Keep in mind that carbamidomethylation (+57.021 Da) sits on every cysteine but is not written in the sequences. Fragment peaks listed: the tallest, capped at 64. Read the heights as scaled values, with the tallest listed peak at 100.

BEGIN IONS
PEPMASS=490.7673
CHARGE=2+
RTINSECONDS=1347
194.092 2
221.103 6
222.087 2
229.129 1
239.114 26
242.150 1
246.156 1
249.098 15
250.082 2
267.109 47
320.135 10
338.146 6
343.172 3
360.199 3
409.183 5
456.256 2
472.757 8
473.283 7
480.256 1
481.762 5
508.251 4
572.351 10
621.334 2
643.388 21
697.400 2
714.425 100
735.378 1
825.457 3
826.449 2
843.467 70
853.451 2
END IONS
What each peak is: y2 (246.156) | y3 (360.199) | y4 (473.283) | y5 (572.351) | y6 (643.388) | y7 (714.425) | y8 (843.467) | b2 (267.109) | b3 (338.146) | b4 (409.183) | b5 (508.251) | b6 (621.334) | b7 (735.378) | y2-NH3 (229.129) | y3-NH3 (343.172) | y4-NH3 (456.256) | y7-NH3 (697.400) | y8-H2O (825.457) | y8-NH3 (826.449) | b2-H2O (249.098) | b3-H2O (320.135) | a2 (239.114) | a5 (480.256) | precursor-H2O(2+) (481.762) | internal AAV (242.150)
Assignment: HEAAVLNAR [almost certain, 99%]
PTMs: none | Calculated monoisotopic mass: 979.5199 Da | Matched intensity: 94% | Protein match: NADH-ubiquinone oxidoreductase 78 kDa subunit, mitochondrial (CTHT_0005960, G0RYA1) | Neutral mass: 979.520 Da | Residues whose order the peaks leave open: A8-R9

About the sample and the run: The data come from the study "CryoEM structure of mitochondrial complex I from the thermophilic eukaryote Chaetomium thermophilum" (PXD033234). Sample origin: Thermochaetoides thermophila. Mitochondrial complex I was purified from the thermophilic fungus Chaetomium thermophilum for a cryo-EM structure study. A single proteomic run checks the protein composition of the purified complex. Protease used: trypsin. Acquisition details: instrument Orbitrap Fusion Lumos, fragmentation HCD.